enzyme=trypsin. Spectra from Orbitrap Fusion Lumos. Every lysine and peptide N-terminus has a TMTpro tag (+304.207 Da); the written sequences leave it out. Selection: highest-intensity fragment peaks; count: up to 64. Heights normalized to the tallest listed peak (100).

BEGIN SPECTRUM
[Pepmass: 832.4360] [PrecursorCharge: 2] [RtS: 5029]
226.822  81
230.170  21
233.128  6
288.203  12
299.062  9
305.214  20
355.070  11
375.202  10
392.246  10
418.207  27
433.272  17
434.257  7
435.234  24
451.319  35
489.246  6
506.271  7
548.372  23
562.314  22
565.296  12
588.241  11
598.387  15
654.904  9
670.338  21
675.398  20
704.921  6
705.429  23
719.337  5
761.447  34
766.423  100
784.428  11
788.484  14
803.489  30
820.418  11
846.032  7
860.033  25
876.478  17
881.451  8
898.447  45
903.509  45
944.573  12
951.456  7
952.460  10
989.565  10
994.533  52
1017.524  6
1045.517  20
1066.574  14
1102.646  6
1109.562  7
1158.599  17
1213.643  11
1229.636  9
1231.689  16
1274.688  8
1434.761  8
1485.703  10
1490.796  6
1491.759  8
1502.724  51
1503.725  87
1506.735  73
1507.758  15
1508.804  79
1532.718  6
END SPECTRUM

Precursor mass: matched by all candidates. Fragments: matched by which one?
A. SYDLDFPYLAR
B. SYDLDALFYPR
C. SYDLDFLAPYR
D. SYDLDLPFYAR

It's C: SYDLDFLAPYR. Series b and y, matched ions: 8 for A, 9 for B, 12 for C and 7 for D.

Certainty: 99%
What each peak is: 435.234 y3 | 506.271 y4 | 766.423 y6 | 881.451 y7 | 994.533 y8 | 1109.562 y9 | 392.246 b1 | 670.338 b3 | 898.447 b5 | 1045.517 b6 | 1158.599 b7 | 1229.636 b8 | 418.207 y3-17 | 489.246 y4-17 | 375.202 y6-17^2 | 1017.524 a6 | 305.214 whole tag